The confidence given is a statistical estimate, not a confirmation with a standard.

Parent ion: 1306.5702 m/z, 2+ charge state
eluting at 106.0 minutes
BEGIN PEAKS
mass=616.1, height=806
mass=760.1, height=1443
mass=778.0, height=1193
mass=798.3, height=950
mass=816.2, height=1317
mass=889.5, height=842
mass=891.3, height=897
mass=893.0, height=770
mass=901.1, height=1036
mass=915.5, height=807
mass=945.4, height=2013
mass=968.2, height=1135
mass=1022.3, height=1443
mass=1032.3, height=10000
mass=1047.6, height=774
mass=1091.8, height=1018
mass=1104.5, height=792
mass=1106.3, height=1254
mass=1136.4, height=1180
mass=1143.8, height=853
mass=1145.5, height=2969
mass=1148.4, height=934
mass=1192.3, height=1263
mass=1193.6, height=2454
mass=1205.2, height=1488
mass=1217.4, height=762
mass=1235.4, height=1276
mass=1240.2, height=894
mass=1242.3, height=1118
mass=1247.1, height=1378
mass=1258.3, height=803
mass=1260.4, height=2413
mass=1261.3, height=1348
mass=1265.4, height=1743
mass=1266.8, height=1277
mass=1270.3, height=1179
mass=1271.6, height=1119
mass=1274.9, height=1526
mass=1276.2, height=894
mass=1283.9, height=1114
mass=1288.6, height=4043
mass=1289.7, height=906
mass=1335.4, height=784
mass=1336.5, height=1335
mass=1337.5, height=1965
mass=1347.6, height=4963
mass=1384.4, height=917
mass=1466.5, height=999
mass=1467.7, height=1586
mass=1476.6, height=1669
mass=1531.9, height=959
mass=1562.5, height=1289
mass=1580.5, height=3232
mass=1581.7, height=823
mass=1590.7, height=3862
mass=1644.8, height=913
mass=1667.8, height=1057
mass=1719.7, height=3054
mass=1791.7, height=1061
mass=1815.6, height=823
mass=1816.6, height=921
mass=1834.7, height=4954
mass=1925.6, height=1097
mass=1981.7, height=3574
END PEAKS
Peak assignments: y10+ = 1032.3, y13+ = 1347.6, y17+ = 1834.7, y15+ = 1590.7, y18+ = 1981.7, b14+ = 1580.5, y16+ = 1719.7, y11+ = 1145.5, y12+ = 1260.4, y9+ = 945.4, b11+ = 1265.4, y14+ = 1476.6, b9+ = 1022.3, y12+ isotope = 1261.3, y8+ = 816.2, b14-H2O+ = 1562.5, b10+ = 1136.4, b17+ = 1925.6, y8-H2O+ = 798.3, y6+ = 616.1, b12-NH3+ = 1335.4
Best candidate: DSGEELFDENESDISEEAAEVVAK (prob. 99%)
Theoretical neutral mass: 2611.1297 Da | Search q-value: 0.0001

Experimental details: Digest: trypsin. Measured on Orbitrap Fusion Lumos (CID). Fragment masses are of low resolution, good to about 0.5 m/z.